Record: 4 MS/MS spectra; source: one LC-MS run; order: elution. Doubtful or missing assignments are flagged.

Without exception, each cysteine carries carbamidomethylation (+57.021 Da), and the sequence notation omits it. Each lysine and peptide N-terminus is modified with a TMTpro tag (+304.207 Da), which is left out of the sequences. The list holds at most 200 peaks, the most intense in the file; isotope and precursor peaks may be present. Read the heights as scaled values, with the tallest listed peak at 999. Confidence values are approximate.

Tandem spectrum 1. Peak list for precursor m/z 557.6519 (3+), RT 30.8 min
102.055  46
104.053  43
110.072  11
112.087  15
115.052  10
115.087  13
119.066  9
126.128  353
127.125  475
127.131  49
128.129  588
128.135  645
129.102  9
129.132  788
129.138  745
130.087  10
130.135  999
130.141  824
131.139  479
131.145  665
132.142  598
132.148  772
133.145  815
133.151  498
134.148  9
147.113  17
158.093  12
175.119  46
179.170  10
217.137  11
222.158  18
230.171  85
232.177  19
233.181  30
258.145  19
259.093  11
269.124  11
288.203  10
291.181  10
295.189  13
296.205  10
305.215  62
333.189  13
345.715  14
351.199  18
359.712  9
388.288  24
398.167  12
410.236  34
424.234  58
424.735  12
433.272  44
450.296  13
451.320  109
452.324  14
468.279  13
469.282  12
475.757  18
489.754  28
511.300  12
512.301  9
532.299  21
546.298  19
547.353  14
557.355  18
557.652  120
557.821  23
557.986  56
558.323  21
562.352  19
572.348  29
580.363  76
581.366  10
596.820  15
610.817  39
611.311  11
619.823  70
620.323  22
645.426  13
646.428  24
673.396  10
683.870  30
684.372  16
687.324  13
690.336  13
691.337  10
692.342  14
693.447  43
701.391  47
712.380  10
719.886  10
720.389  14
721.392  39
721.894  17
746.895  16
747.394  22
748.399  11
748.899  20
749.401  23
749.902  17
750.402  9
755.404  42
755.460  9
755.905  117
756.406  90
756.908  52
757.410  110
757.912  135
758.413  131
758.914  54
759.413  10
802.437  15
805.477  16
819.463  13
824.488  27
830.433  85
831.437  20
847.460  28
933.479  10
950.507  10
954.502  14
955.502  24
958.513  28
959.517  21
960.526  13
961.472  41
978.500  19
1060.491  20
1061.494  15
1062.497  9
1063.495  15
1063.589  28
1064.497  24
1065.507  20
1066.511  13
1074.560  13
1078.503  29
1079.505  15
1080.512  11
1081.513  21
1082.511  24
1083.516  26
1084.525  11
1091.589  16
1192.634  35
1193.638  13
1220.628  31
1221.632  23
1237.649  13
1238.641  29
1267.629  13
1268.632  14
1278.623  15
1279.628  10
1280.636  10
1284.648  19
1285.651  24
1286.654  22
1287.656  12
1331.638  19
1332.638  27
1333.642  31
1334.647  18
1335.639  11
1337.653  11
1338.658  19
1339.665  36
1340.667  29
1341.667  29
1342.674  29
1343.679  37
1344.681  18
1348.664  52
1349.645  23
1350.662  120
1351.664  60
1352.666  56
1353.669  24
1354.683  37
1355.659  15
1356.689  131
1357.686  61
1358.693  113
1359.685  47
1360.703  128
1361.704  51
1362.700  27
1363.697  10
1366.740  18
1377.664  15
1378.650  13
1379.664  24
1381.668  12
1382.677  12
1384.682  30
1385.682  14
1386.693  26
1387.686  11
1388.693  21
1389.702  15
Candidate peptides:
* QREEMLEK (99%)
Calculated monoisotopic mass: 1669.9318 Da
Source protein: Leucine-rich repeat flightless-interacting protein 1 (LRRFIP1, Q32MZ4)
Protein positions: 243-250
Species: Homo sapiens
Residues the ladder does not order: none
Fragment assignments:
451.320,y1
580.363,y2
693.447,y3
824.488,y4
433.272,b1
295.189,b2²⁺
359.712,b3²⁺
847.460,b4
424.234,b4²⁺
978.500,b5
489.754,b5²⁺
1091.589,b6
546.298,b6²⁺
1220.628,b7
610.817,b7²⁺
562.352,y2-H2O
572.348,b2-NH3
701.391,b3-NH3
351.199,b3-NH3²⁺
830.433,b4-NH3
961.472,b5-NH3
1074.560,b6-NH3
819.463,a4
950.507,a5
1063.589,a6
1192.634,a7
557.652,precursor³⁺
102.055,imm E
104.053,imm M
112.087,imm R-NH3
305.215,whole tag
126.128,reporter
127.125,reporter
127.131,reporter
128.129,reporter
128.135,reporter
129.132,reporter
129.138,reporter
130.135,reporter
130.141,reporter
131.139,reporter
131.145,reporter
132.142,reporter
132.148,reporter
133.145,reporter
133.151,reporter
134.148,reporter
424.735,b4²⁺+i
452.324,y1+i
557.986,precursor³⁺+i
558.323,precursor³⁺+2i
581.366,y2+i
831.437,b4-NH3+i
1193.638,a7+i
1221.632,b7+i

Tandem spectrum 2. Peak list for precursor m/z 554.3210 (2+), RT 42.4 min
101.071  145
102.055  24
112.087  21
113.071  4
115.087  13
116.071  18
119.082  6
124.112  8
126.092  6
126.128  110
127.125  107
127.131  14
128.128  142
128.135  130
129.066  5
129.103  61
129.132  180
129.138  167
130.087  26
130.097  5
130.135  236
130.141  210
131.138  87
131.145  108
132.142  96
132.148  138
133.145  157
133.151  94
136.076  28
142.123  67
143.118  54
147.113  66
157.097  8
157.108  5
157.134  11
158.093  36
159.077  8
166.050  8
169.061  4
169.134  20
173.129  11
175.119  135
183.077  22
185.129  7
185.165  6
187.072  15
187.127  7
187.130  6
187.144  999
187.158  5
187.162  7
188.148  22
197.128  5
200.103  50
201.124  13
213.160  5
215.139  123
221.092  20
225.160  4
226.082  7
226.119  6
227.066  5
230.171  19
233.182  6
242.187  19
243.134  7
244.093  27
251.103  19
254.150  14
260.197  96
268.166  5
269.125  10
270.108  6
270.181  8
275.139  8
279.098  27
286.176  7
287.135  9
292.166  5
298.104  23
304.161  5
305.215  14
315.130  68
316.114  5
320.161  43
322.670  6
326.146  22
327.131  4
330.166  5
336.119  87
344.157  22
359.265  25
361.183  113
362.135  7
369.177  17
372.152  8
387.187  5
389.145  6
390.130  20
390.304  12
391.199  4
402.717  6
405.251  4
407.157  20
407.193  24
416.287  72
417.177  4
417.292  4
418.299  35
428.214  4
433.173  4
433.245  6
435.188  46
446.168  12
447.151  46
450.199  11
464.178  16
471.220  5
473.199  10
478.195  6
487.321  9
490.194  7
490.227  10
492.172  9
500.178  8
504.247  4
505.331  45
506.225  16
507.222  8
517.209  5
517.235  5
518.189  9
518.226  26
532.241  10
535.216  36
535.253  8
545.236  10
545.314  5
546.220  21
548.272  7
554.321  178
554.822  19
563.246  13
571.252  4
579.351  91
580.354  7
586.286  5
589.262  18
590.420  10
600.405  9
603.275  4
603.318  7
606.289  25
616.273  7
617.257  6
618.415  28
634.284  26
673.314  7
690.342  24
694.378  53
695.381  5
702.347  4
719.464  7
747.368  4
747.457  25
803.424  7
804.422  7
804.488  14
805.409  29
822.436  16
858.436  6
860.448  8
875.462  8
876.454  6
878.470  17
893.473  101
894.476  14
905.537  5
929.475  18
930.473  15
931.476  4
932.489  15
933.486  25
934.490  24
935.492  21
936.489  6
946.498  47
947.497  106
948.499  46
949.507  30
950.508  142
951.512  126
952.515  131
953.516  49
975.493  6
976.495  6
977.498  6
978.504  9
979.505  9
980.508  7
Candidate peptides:
* LSLEGER (80%)
* LSLEADR (5%)
More than one peptide fits the precursor and some of the fragments.
Fragment assignments (best match):
175.119,y1
304.161,y2
361.183,y3
490.227,y4
690.342,y6
418.299,b1
505.331,b2
618.415,b3
747.457,b4
157.108,y1-H2O
158.093,y1-NH3
287.135,y2-NH3
344.157,y3-NH3
473.199,y4-NH3
586.286,y5-NH3
673.314,y6-NH3
487.321,b2-H2O
600.405,b3-H2O
390.304,a1
590.420,a3
719.464,a4
545.314,precursor-H2O²⁺
554.321,precursor²⁺
102.055,imm E
112.087,imm R-NH3
305.215,whole tag
126.128,reporter
127.125,reporter
127.131,reporter
128.128,reporter
128.135,reporter
129.132,reporter
129.138,reporter
130.135,reporter
130.141,reporter
131.138,reporter
131.145,reporter
132.142,reporter
132.148,reporter
133.145,reporter
133.151,reporter
554.822,precursor²⁺+i

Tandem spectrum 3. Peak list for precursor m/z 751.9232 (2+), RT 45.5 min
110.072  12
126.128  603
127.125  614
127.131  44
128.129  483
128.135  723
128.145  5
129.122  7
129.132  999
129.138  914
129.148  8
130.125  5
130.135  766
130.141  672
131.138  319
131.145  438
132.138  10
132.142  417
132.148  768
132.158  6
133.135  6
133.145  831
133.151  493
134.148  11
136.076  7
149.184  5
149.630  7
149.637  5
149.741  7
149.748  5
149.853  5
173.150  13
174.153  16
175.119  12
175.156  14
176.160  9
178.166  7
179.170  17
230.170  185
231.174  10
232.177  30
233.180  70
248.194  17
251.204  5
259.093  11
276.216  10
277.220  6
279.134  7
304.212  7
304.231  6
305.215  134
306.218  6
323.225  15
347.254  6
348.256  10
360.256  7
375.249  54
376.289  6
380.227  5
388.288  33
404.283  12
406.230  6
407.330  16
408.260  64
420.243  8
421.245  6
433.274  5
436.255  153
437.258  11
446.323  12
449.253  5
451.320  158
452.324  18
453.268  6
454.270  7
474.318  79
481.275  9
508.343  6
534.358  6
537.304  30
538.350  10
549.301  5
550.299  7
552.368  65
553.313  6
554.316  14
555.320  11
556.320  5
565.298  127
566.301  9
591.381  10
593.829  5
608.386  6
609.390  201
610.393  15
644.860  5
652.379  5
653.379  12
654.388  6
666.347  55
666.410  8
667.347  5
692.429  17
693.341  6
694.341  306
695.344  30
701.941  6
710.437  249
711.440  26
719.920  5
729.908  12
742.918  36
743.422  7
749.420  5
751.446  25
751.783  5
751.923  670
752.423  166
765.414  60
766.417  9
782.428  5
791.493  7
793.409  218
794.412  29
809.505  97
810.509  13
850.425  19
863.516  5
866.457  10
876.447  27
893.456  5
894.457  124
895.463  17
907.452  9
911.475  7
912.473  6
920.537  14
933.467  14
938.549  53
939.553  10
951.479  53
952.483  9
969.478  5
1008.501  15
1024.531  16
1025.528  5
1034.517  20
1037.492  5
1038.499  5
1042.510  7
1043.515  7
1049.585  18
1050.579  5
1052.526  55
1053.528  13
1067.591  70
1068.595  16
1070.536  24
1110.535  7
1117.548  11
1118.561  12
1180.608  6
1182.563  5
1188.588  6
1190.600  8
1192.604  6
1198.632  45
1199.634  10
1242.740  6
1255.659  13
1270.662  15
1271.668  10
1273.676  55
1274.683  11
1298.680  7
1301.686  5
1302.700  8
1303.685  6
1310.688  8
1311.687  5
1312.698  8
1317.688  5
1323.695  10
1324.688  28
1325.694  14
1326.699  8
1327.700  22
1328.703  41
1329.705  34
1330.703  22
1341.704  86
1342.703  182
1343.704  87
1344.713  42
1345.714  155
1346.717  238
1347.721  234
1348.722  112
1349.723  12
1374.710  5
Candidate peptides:
* MEEVTGTK (99%)
Calculated monoisotopic mass: 1501.8307 Da
Source protein: Insulin-like growth factor 1 receptor (IGF1R, P08069)
Protein positions: 462-469
Species: Homo sapiens
Residues the ladder does not order: none
Fragment assignments:
451.320,y1
552.368,y2
609.390,y3
710.437,y4
809.505,y5
938.549,y6
1067.591,y7
436.255,b1
565.298,b2
694.341,b3
793.409,b4
894.457,b5
951.479,b6
1052.526,b7
534.358,y2-H2O
591.381,y3-H2O
692.429,y4-H2O
791.493,y5-H2O
920.537,y6-H2O
1049.585,y7-H2O
876.447,b5-H2O
933.467,b6-H2O
1034.517,b7-H2O
408.260,a1
537.304,a2
666.347,a3
765.414,a4
866.457,a5
1024.531,a7
742.918,precursor-H2O²⁺
751.923,precursor²⁺
259.093,internal-EE
305.215,whole tag
126.128,reporter
127.125,reporter
127.131,reporter
128.129,reporter
128.135,reporter
129.132,reporter
129.138,reporter
130.135,reporter
130.141,reporter
131.138,reporter
131.145,reporter
132.138,reporter
132.142,reporter
132.148,reporter
133.145,reporter
133.151,reporter
134.148,reporter
306.218,whole tag+i
437.258,b1+i
452.324,y1+i
566.301,b2+i
610.393,y3+i
667.347,a3+i
695.344,b3+i
711.440,y4+i
743.422,precursor-H2O²⁺+i
752.423,precursor²⁺+i
766.417,a4+i
794.412,b4+i
810.509,y5+i
895.463,b5+i
939.553,y6+i
952.483,b6+i
1025.528,a7+i
1050.579,y7-H2O+i
1053.528,b7+i
1068.595,y7+i

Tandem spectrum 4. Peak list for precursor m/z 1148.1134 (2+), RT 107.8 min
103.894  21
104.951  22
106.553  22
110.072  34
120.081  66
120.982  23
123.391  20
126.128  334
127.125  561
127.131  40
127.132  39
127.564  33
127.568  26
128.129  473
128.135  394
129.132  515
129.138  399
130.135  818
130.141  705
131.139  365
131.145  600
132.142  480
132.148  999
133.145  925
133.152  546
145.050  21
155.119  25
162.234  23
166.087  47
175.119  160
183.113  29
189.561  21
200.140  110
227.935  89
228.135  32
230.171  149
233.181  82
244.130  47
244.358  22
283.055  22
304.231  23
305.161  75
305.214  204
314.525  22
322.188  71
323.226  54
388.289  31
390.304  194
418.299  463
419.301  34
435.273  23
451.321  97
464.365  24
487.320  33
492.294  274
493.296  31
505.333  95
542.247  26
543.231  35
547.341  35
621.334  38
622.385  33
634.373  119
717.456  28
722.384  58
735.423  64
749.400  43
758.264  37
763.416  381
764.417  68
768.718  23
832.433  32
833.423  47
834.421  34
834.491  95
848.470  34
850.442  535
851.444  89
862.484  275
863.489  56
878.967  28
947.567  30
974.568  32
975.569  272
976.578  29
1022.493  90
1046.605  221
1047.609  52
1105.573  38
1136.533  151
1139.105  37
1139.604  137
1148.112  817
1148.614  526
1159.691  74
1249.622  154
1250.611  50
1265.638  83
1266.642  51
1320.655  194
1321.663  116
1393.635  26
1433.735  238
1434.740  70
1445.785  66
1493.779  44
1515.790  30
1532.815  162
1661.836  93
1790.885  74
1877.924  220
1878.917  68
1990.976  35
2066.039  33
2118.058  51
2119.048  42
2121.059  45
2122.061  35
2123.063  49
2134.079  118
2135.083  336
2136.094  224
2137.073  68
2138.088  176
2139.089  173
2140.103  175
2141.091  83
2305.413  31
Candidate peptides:
* LSEEVLALNGDQTEGIFR (99%)
Calculated monoisotopic mass: 2294.2079 Da
Source protein: Rho GTPase-activating protein 39 (ARHGAP39, Q9C0H5)
Protein positions: 915-932
Species: Homo sapiens
Residues the ladder does not order: G10-D11
Fragment assignments:
175.119,y1
322.188,y2
435.273,y3
492.294,y4
621.334,y5
722.384,y6
850.442,y7
1022.493,y9
1136.533,y10
1249.622,y11
1320.655,y12
1433.735,y13
1532.815,y14
1661.836,y15
1790.885,y16
1877.924,y17
418.299,b1
505.333,b2
634.373,b3
763.416,b4
862.484,b5
975.569,b6
1046.605,b7
1159.691,b8
1445.785,b11
305.161,y2-NH3
832.433,y7-H2O
833.423,y7-NH3
1515.790,y14-NH3
487.320,b2-H2O
390.304,a1
735.423,a4
834.491,a5
1139.105,precursor-H2O²⁺
1139.604,precursor-NH3²⁺
1148.112,precursor²⁺
200.140,internal-LN-CO
228.135,internal-LN
120.081,imm F
305.214,whole tag
126.128,reporter
127.125,reporter
127.131,reporter
127.132,reporter
128.129,reporter
128.135,reporter
129.132,reporter
129.138,reporter
130.135,reporter
130.141,reporter
131.139,reporter
131.145,reporter
132.142,reporter
132.148,reporter
133.145,reporter
133.152,reporter
419.301,b1+i
493.296,y4+i
764.417,b4+i
834.421,y7-NH3+i
851.444,y7+i
863.489,b5+i
976.578,b6+i
1047.609,b7+i
1148.614,precursor²⁺+i
1321.663,y12+i
1434.740,y13+i
1878.917,y17+i

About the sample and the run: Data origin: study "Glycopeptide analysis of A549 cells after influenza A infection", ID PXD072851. Conditions of this sample: organism: Homo sapiens; influenza A virus; strain: A549; material: cells; fraction: F13. Protein digestion was performed with trypsin. These are HCD spectra.